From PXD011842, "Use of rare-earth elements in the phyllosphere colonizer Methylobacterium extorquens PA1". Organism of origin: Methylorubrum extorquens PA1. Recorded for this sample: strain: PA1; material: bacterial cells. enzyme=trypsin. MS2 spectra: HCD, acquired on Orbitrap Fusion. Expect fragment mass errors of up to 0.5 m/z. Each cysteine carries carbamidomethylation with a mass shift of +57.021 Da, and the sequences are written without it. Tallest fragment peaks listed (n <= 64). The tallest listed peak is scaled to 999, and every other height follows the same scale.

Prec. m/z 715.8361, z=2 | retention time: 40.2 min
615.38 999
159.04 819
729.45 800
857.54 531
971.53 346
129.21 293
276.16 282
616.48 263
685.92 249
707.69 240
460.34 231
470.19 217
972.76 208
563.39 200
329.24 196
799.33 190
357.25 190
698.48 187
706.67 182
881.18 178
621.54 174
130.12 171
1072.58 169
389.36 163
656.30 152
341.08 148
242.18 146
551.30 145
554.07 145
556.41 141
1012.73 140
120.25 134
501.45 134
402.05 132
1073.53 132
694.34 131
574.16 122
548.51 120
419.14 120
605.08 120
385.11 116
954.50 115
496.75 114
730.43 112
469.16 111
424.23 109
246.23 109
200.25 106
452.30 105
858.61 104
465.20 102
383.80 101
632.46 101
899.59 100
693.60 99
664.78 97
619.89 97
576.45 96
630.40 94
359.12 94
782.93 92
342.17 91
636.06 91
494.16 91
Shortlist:
1. GDWTNQNPEITR	confident
Mods: none
Monoisotopic mass: 1429.6586 Da
Precursor error: -0.7 ppm
Measured neutral mass: 1429.658 Da
Residues the ladder does not order: G1-W3, P8-E9, T11-R12
Assigned peaks:
615.38 999 = y5+
159.04 819 = immonium W
729.45 800 = y6+
857.54 531 = y7+
971.53 346 = y8+
129.21 293 = n/a
276.16 282 = y2+
616.48 263 = y5+ isotope
685.92 249 = n/a
707.69 240 = n/a
460.34 231 = b4+
470.19 217 = n/a
972.76 208 = n/a
563.39 200 = n/a
329.24 196 = n/a
799.33 190 = b7-NH3+
357.25 190 = n/a
698.48 187 = n/a
706.67 182 = n/a
881.18 178 = n/a
621.54 174 = n/a
130.12 171 = n/a
1072.58 169 = y9+
389.36 163 = y3+
656.30 152 = n/a
341.08 148 = b3-H2O+
242.18 146 = n/a
551.30 145 = n/a
554.07 145 = n/a
556.41 141 = n/a
1012.73 140 = n/a
120.25 134 = n/a
501.45 134 = n/a
402.05 132 = n/a
1073.53 132 = y9+ isotope
694.34 131 = n/a
574.16 122 = b5+
548.51 120 = n/a
419.14 120 = n/a
605.08 120 = n/a
385.11 116 = n/a
954.50 115 = y8-NH3+
496.75 114 = n/a
730.43 112 = y6+ isotope
469.16 111 = n/a
424.23 109 = n/a
246.23 109 = n/a
200.25 106 = n/a
452.30 105 = n/a
858.61 104 = y7+ isotope
465.20 102 = n/a
383.80 101 = n/a
632.46 101 = n/a
899.59 100 = n/a
693.60 99 = n/a
664.78 97 = n/a
619.89 97 = n/a
576.45 96 = n/a
630.40 94 = n/a
359.12 94 = b3+
782.93 92 = n/a
342.17 91 = n/a
636.06 91 = n/a
494.16 91 = n/a